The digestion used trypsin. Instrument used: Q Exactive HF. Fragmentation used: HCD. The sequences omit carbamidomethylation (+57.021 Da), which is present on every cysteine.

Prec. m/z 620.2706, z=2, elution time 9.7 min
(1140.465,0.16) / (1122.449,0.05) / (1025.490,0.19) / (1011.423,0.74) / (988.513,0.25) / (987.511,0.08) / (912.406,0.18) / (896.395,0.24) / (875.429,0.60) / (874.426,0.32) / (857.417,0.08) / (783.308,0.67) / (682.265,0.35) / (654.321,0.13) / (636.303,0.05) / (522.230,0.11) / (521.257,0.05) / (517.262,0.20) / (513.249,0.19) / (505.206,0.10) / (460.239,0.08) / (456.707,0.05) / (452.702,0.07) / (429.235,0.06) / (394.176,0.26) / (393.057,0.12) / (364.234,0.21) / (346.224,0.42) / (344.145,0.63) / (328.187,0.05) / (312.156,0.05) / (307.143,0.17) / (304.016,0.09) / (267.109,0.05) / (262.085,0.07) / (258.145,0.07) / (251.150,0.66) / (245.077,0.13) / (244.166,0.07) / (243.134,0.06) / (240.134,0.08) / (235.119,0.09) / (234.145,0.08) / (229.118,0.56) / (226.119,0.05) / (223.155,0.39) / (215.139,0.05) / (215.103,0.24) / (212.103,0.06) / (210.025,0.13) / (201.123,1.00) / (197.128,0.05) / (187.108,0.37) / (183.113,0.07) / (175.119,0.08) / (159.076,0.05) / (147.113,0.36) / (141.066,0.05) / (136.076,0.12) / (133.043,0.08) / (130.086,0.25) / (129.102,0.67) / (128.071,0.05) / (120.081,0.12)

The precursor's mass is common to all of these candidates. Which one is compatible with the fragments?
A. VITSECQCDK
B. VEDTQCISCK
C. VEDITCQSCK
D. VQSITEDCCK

C. The b and y ions that match come to 2 for A, 8 for B, 11 for C and 3 for D.

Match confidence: high, 99%
Fragment annotation: 129.102 is y1-18 | 130.086 is y1-17 | 133.043 is Imm-C(cam) | 147.113 is y1 | 197.128 is internal IT-18 | 201.123 is a2 | 215.139 is internal IT | 229.118 is b2 | 245.077 is internal ED | 262.085 is internal TC | 307.143 is y2 | 344.145 is b3 | 394.176 is y3 | 505.206 is y4-17 | 522.230 is y4 | 682.265 is y5 | 783.308 is y6 | 896.395 is y7 | 1011.423 is y8 | 1122.449 is y9-18 | 1140.465 is y9
Probably mixed in: HLIPAANTGESK, charge 2, m/z 619.33; its peaks: 234.145 is y2 | 251.150 is b2 | 364.234 is b3 | 521.257 is y5 | 874.426 is y9 | 987.511 is y10